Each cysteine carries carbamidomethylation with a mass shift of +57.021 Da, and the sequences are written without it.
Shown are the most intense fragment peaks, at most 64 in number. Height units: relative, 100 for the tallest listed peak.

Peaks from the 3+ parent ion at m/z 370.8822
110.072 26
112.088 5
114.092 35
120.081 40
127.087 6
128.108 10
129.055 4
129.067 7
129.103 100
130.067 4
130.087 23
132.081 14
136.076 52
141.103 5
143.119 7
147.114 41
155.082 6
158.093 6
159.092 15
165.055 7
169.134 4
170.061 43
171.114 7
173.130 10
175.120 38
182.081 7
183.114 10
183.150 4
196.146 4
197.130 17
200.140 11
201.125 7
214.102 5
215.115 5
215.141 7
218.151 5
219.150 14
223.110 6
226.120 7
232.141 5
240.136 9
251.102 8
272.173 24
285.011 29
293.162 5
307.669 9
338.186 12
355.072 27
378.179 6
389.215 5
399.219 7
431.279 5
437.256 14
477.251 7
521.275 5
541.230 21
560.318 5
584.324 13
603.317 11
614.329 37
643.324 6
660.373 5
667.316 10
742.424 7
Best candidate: LSLHSIAQNK (prob. 0.90)
Modified residues: none
Formula: C48H83N15O15
Calculated mass: 1109.6193 Da
Precursor mass error: +4.9 ppm
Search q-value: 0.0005
Species: Homo sapiens
Neutral mass: 1109.625 Da
Residues whose order the peaks leave open: L1-S2, S5-A7, Q8-N9
Peak annotations:
mz,ion
147.114,y(1)
389.215,y(3)
660.373,y(6)
399.219,y(7) 2+
201.125,b(2)
129.103,y(1)-H2O
130.087,y(1)-NH3
183.114,b(2)-H2O
173.130,a(2)
110.072,imm H

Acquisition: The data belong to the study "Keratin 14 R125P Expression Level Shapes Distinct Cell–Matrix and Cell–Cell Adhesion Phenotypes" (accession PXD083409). Organism: Homo sapiens. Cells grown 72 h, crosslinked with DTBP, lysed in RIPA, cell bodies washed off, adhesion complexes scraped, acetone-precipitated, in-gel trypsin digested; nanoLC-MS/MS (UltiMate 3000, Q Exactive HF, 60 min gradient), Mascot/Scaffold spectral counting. Sample conditions: material: integrin adhesion complexes from keratinocytes; time: 72 h culture; extract: DTBP-crosslinked integrin adhesion complex isolation, in-gel trypsin digestion. The protease here was trypsin. The instrument in this experiment was Q Exactive HF.